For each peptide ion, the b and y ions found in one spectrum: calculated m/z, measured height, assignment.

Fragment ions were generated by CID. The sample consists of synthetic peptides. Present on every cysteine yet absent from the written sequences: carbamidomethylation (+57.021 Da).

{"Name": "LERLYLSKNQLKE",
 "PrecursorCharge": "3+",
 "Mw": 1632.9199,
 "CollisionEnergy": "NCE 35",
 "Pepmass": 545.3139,
 "ions": [[243.1339,10,"b2"],[276.1554,15,"y2"],[380.2216,25,"y6 2+"],[389.2395,10,"y3"],[394.7369,10,"b6 2+"],[399.2350,10,"b3"],[423.7376,15,"y7 2+"],[438.2529,5,"b7 2+"],[480.2797,10,"y8 2+"],[502.3004,65,"b8 2+"],[512.3191,20,"b4"],[517.2980,20,"y4"],[559.3218,10,"b9 2+"],[618.3533,5,"y10 2+"],[623.3511,20,"b10 2+"],[631.3409,40,"y5"],[675.3824,50,"b5"],[679.8932,45,"b11 2+"],[696.4039,20,"y11 2+"],[743.9407,100,"b12 2+"],[759.4359,15,"y6"],[760.9252,15,"y12 2+"],[788.4665,55,"b6"],[846.4680,20,"y7"],[875.4985,40,"b7"],[1003.5935,10,"b8"]]}

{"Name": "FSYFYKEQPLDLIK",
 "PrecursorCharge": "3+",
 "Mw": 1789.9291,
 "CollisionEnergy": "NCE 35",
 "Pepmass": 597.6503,
 "ions": [[235.1077,16,"b2"],[349.7260,8,"y6 2+"],[373.2809,3,"y3"],[398.1711,5,"b3"],[488.3079,2,"y4"],[542.3240,5,"y9 2+"],[545.2394,5,"b4"],[547.2531,5,"b8 2+"],[697.3900,75,"y11 2+"],[698.4447,56,"y6"],[708.3028,2,"b5"],[709.8350,2,"b11 2+"],[778.9216,100,"y12 2+"],[822.9191,47,"b13 2+"],[955.5459,2,"y8"],[965.4404,2,"b7"],[1093.4989,3,"b8"]]}

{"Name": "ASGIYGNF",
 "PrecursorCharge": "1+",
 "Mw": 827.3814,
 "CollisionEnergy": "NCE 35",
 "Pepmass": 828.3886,
 "ions": [[280.1292,7,"y2"],[329.1819,5,"b4"],[337.1506,3,"y3"],[492.2453,44,"b5"],[500.2140,100,"y4"],[549.2667,24,"b6"],[613.2980,7,"y5"],[663.3097,56,"b7"],[670.3195,24,"y6"],[757.3515,4,"y7"]]}

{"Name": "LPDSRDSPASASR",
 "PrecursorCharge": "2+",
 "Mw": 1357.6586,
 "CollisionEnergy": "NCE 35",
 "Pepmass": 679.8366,
 "ions": [[420.2201,1,"y4"],[473.7387,2,"y9 2+"],[491.2572,2,"y5"],[517.2547,100,"y10 2+"],[569.3042,2,"b5"],[574.7682,26,"y11 2+"],[588.3100,5,"y6"],[623.2946,2,"y12 2+"],[675.3420,6,"y7"],[684.3311,3,"b6"],[771.3632,1,"b7"],[790.3690,4,"y8"],[1097.5222,2,"b11"],[1184.5542,2,"b12"]]}

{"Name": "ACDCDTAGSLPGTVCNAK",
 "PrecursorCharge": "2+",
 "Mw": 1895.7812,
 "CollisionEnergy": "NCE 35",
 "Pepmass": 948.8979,
 "ions": [[492.2235,7,"y4"],[591.2919,3,"y5"],[622.1595,3,"b5"],[692.3396,2,"y6"],[723.2073,3,"b6"],[749.3610,3,"y7"],[794.2444,7,"b7"],[833.3640,3,"y16 2+"],[846.4138,100,"y8"],[851.2658,3,"b8"],[938.2979,4,"b9"],[959.4979,12,"y9"],[1046.5299,7,"y10"],[1051.3820,27,"b10"],[1103.5514,19,"y11"],[1174.5885,7,"y12"],[1275.6361,4,"y13"],[1306.5038,2,"b13"],[1390.6631,1,"y14"],[1405.5723,4,"b14"],[1750.6830,1,"b17"]]}

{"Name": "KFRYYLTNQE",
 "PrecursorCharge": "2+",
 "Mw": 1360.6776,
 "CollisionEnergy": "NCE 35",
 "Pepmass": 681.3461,
 "ions": [[276.1190,17,"y2"],[390.1619,15,"y3"],[432.2718,15,"b3"],[436.2449,4,"b6 2+"],[486.7687,7,"b7 2+"],[491.2096,18,"y4"],[543.7643,20,"y8 2+"],[595.3351,13,"b4"],[604.2937,16,"y5"],[607.8195,100,"b9 2+"],[617.2986,11,"y9 2+"],[758.3984,50,"b5"],[767.3570,5,"y6"],[871.4825,99,"b6"],[930.4203,7,"y7"],[972.5302,39,"b7"],[1086.5215,65,"y8"],[1214.6317,5,"b9"],[1233.5898,30,"y9"]]}

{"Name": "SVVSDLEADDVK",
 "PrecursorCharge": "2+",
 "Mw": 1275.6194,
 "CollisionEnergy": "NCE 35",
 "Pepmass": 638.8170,
 "ions": [[187.1077,9,"b2"],[246.1812,7,"y2"],[286.1761,16,"b3"],[361.2082,10,"y3"],[373.2082,7,"b4"],[452.7166,1,"y8 2+"],[476.2351,17,"y4"],[488.2351,12,"b5"],[545.7668,100,"y10 2+"],[547.2722,38,"y5"],[595.3010,2,"y11 2+"],[601.3192,16,"b6"],[676.3148,41,"y6"],[730.3618,15,"b7"],[789.3989,25,"y7"],[801.3989,10,"b8"],[904.4258,29,"y8"],[916.4258,11,"b9"],[991.4578,97,"y9"],[1031.4528,9,"b10"],[1090.5262,87,"y10"],[1130.5211,13,"b11"]]}

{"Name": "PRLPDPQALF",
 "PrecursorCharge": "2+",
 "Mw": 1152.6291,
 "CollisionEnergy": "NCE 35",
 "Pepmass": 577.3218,
 "ions": [[254.1611,7,"b2"],[279.1703,7,"y2"],[350.2074,3,"y3"],[367.2452,4,"b3"],[402.7218,6,"b7 2+"],[438.2403,71,"b8 2+"],[478.2660,2,"y4"],[494.7823,100,"b9 2+"],[579.3250,4,"b5"],[787.3985,3,"y7"],[804.4363,11,"b7"],[875.4734,25,"b8"],[900.4825,2,"y8"],[988.5574,5,"b9"]]}

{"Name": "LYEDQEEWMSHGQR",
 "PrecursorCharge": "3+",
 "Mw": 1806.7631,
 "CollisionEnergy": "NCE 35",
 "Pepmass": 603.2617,
 "ions": [[249.1326,12,"y4 2+"],[277.1547,7,"b2"],[406.1973,1,"b3"],[451.2085,1,"y7 2+"],[515.7298,2,"y8 2+"],[580.2511,3,"y9 2+"],[584.2899,1,"y5"],[644.2804,3,"y10 2+"],[701.7939,12,"y11 2+"],[766.3151,100,"y12 2+"],[847.8468,20,"y13 2+"]]}

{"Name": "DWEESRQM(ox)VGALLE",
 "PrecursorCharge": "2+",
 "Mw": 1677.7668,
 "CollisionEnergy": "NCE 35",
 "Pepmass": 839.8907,
 "ions": [[261.1445,4,"y2"],[374.2286,5,"y3"],[445.2657,2,"y4"],[502.2871,6,"y5"],[560.1987,1,"b4"],[589.2507,1,"b9 2+"],[601.3555,7,"y6"],[617.7615,1,"b10 2+"],[653.2800,29,"b11 2+"],[689.3376,3,"y12 2+"],[709.8221,90,"b12 2+"],[748.3909,6,"y7"],[766.3641,100,"b13 2+"],[782.3772,4,"y13 2+"],[803.3318,9,"b6"],[876.4495,4,"y8"],[931.3904,4,"b7"],[1032.5507,3,"y9"],[1078.4258,12,"b8"],[1119.5826,4,"y10"],[1177.4943,24,"b9"],[1234.5157,4,"b10"],[1248.6252,3,"y11"],[1305.5529,20,"b11"],[1418.6368,16,"b12"]]}

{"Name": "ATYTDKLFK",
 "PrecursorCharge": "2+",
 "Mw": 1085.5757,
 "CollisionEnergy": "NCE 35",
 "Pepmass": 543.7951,
 "ions": [[173.0921,3,"b2"],[268.1837,1,"y4 2+"],[294.1812,5,"y2"],[407.2653,3,"y3"],[437.2031,2,"b4"],[457.7527,54,"y7 2+"],[470.7424,2,"b8 2+"],[508.2766,22,"y8 2+"],[535.3602,100,"y4"],[552.2300,2,"b5"],[650.3872,8,"y5"],[680.3250,1,"b6"],[751.4349,20,"y6"],[793.4091,5,"b7"],[914.4982,20,"y7"],[940.4775,9,"b8"]]}